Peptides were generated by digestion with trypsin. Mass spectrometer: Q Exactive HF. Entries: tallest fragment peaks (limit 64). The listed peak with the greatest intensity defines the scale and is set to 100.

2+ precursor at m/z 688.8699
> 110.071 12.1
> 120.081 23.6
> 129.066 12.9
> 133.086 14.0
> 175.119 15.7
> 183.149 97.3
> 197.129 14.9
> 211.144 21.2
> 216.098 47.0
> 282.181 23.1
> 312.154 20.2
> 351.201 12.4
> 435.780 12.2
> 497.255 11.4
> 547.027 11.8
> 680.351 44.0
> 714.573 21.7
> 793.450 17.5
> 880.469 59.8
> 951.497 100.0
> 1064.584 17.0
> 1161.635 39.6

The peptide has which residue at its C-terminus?
Arginine, R.

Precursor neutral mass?
First m/z − 1.00728, then × 2: 1375.725 Da.

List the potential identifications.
{"TNPIASIFAWTR": 0.99}

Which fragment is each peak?
951.497 y8
183.149 internal PI-CO
880.469 y7
216.098 b2
680.351 y5
1161.635 y10
120.081 imm F
282.181 internal PIA
211.144 internal PI
793.450 y6
1064.584 y9
175.119 y1